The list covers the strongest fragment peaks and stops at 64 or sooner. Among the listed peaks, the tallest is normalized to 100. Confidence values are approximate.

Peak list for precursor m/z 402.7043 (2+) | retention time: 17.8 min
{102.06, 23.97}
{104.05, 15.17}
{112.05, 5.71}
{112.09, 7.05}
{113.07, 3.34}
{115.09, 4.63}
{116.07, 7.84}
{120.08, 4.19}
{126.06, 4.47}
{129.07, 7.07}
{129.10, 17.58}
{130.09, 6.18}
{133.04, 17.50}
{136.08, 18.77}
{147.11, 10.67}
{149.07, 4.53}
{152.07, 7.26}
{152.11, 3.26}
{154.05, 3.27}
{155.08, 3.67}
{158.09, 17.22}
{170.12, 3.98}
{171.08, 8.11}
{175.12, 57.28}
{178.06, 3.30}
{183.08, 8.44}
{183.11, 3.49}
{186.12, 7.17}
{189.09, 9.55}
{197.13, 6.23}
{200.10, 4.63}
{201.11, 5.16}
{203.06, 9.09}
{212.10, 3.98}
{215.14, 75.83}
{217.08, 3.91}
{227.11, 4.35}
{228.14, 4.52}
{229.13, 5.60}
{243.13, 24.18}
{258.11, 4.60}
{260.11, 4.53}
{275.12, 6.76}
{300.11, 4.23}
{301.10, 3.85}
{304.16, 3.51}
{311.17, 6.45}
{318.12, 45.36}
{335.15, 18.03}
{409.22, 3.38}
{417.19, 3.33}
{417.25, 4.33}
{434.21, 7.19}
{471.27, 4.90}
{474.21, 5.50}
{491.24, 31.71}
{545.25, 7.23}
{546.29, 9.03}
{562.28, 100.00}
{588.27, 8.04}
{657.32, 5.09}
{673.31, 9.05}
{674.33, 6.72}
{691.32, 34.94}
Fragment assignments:
175.12,y_1
335.15,y_2
434.21,y_3
491.24,y_4
562.28,y_5
691.32,y_6
243.13,b_2
158.09,y_1-NH3
318.12,y_2-NH3
417.19,y_3-NH3
474.21,y_4-NH3
545.25,y_5-NH3
673.31,y_6-H2O
215.14,a_2
129.07,internal AG
228.14,internal AGV
258.11,internal EAG
260.11,internal VC[+57.0215]
102.06,Imm-E
112.09,Imm-R-NH3
133.04,Imm-C(cam)
Best match: LEAGVC[+57.0215]R (confidence 0.99)
Theoretical neutral mass: 803.3960 Da; Matched intensity: 65%; Organism: Drosophila melanogaster; Observed mass: 803.394 Da

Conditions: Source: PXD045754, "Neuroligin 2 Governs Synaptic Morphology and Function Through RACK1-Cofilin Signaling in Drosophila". The sample was obtained from Drosophila melanogaster. Recorded for this sample: extract: affinity pull-down. Digestion was done with trypsin. Acquired on Q Exactive with HCD.